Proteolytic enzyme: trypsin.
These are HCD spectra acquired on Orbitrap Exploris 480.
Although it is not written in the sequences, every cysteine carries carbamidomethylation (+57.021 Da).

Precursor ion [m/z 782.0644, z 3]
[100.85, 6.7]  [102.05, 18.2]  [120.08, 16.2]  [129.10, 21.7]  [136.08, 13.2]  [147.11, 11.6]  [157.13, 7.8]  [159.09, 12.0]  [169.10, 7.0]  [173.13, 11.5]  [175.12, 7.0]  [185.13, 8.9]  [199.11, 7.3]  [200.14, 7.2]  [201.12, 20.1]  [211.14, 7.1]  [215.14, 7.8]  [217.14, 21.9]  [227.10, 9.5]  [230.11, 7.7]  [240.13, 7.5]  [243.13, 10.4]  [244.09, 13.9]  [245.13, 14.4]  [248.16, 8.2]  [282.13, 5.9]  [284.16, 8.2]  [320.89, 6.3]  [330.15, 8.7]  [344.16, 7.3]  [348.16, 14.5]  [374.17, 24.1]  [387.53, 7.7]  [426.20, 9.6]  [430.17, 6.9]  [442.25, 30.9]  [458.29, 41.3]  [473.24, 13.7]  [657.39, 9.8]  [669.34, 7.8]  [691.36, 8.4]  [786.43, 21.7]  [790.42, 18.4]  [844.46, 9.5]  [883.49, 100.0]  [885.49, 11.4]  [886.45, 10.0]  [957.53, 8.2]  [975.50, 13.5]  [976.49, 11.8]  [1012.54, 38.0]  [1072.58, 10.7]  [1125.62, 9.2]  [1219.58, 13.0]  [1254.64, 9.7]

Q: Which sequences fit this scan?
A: MLEVFGIWNEIEPEAQPITK
Match confidence: very likely, 95%

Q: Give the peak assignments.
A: y1 147.11, y2 248.16, y4 458.29, y6 657.39, y7 786.43, y8 883.49, y8 2+ 442.25, y9 1012.54, y10 1125.62, y11 1254.64, b2 245.13, b3 374.17, b4 473.24, b7 790.42, b8 976.49, b10 1219.58, y1-H2O 129.10, a2 217.14, internal EP-CO 199.11, internal PI 211.14, internal IT 215.14, internal EP 227.10, internal LE 243.13, internal NE 244.09, internal PEAQ 426.20, imm(E) 102.05, imm(F) 120.08, imm(W) 159.09

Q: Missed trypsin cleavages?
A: None present.

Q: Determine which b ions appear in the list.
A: b2, b3, b4, b7, b8 and b10.